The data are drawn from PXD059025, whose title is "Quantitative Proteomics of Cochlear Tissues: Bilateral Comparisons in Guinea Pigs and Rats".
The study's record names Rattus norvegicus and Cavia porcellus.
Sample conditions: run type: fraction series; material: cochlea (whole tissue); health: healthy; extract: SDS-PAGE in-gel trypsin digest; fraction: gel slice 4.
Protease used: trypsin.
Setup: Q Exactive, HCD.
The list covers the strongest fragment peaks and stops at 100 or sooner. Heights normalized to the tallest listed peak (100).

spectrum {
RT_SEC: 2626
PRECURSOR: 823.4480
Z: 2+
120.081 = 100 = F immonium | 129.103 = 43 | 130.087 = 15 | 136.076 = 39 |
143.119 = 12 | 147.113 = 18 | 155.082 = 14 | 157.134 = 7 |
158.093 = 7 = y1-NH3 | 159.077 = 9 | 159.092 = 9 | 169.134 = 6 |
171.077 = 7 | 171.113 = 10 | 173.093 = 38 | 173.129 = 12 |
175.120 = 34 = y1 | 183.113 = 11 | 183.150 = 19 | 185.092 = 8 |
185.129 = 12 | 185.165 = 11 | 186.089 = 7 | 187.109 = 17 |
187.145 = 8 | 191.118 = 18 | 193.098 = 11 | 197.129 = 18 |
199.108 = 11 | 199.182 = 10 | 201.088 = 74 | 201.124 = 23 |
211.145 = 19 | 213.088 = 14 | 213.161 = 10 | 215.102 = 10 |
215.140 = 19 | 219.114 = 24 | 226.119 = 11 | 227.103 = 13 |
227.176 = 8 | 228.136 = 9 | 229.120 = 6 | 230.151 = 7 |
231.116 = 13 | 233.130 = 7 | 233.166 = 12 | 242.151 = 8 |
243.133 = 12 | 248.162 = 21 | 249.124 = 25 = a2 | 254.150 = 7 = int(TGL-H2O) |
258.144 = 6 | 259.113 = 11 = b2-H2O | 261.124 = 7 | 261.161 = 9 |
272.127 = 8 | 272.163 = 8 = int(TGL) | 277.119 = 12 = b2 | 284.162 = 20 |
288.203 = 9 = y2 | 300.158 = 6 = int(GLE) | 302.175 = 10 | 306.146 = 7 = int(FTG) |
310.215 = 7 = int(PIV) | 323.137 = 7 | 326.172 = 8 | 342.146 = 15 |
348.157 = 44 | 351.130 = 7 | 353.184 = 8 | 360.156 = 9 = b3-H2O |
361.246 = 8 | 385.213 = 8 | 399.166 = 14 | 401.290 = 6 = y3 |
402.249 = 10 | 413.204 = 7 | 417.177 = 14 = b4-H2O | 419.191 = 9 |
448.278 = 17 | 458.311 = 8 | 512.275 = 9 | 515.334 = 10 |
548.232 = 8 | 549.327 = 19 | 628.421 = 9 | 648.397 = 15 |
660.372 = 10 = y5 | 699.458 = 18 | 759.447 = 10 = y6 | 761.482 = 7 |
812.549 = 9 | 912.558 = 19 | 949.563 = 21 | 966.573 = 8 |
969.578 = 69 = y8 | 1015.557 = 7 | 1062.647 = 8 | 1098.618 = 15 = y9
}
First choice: EFTGLEPIVSD[+57.0215]IIR
Reliability: medium, 70%
Neutral mass: 1644.881 Da